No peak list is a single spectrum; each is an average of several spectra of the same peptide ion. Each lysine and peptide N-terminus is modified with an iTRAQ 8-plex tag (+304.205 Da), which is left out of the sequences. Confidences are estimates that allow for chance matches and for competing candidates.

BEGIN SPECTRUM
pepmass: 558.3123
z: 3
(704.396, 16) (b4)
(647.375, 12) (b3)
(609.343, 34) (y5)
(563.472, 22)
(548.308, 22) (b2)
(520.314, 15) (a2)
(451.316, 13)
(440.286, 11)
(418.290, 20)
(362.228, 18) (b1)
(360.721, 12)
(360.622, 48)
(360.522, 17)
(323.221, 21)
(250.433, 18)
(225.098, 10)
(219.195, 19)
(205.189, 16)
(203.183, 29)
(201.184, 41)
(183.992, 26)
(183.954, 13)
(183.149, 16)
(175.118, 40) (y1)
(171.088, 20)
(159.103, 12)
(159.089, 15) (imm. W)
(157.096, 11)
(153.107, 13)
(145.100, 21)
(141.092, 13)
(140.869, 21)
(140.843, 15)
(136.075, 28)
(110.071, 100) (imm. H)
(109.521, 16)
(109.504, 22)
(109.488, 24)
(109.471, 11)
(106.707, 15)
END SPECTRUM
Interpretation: GWVGFNVPISHR
Estimated confidence: confident, 99%
Runners-up: none in contention
Elemental formula: C71[13C]7H117N22[15N]O18 | Calculated mass: 1671.9152 Da | Bond coverage: 6 of 11 | Protein's organism: Arabidopsis thaliana | Order taken from the database: F5-V7, P8-H11

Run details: Organism of origin: Arabidopsis thaliana. Fragmentation was done with HCD.